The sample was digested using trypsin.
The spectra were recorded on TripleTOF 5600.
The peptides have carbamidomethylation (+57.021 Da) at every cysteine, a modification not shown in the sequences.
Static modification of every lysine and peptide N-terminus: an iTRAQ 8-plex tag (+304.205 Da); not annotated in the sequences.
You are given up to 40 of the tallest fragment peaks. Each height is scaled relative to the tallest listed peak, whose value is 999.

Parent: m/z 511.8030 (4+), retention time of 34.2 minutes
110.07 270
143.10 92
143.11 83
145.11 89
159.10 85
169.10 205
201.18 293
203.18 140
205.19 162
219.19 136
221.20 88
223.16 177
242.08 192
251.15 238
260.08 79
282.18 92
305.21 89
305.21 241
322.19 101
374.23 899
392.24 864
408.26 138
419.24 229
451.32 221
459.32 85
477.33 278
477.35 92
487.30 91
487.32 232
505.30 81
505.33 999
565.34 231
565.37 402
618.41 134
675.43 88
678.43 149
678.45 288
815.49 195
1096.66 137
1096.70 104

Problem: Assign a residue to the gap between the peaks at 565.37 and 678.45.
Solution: The gap comes to 113.08. The residue that fits is leucine or isoleucine (L/I), residue mass 113.08.

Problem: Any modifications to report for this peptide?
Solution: No.

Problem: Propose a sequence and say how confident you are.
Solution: SLLGDSAPALHLNK (prob. 99%)

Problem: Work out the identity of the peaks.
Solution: Imm-H 110.07, int(AP) 169.10, int(PAL) 282.18, intact tag 305.21, int(ALH) 322.19, b1+ 392.24, y4++ 408.26, int(PALH) 419.24, y1+ 451.32, a2+ 477.33, b2-H2O+ 487.32, b2+ 505.33, y2+ 565.37, b3+ 618.41, b4+ 675.43, y3+ 678.45, y7+ 1096.66

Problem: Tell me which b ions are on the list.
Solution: b1, b2, b3 and b4.

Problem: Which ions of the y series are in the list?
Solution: y1, y2, y3, y4 and y7.

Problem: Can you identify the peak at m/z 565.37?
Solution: Ion y2+ is the peak at m/z 565.37: the last 2 residues (NK), charge 1+.

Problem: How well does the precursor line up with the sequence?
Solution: A theoretical m/z of 511.8057 puts the error at -5.3 ppm.